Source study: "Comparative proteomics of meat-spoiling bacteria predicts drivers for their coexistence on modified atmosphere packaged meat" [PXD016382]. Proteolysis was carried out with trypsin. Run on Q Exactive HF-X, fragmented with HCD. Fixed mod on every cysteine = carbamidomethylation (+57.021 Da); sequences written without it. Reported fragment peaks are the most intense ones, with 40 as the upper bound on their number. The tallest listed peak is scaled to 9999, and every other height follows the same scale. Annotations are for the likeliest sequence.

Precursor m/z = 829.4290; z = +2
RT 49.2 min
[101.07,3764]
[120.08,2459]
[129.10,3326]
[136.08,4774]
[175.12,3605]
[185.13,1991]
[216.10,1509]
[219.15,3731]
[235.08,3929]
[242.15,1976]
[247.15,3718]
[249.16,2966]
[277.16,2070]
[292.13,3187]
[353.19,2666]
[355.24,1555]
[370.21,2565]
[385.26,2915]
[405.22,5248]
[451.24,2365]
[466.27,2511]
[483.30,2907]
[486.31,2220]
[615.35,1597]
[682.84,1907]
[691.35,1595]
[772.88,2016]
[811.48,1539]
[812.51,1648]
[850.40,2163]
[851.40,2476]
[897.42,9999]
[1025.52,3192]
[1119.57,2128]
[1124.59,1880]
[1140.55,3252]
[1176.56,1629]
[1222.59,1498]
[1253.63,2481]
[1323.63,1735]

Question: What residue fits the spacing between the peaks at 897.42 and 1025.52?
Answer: The interval measures 128.10 and matches lysine (K), residue mass 128.09.

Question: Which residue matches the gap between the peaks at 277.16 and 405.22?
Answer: gap=128.06; residue=glutamine (Q); residue mass=128.06

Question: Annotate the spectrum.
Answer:
101.07  imm(Q)
120.08  imm(F)
136.08  imm(Y)
175.12  y1
242.15  int QL
249.16  a2
277.16  b2
292.13  int YQ
405.22  b3
451.24  y3
682.84  y11-17(2+)
691.35  y11(2+)
772.88  y12(2+)
897.42  y7
1025.52  y8
1140.55  y9
1253.63  y10

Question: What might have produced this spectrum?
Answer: LYQLDKPSFDFER 99%

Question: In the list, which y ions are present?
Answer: y1, y3, y7, y8, y9, y10, y11 and y12.

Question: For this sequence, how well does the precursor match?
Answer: Calc. m/z 829.4147, error +17.3 ppm.

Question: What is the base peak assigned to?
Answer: The peak at m/z 897.42 is the ion y7, which here means the last 7 residues (PSFDFER), charge 1+.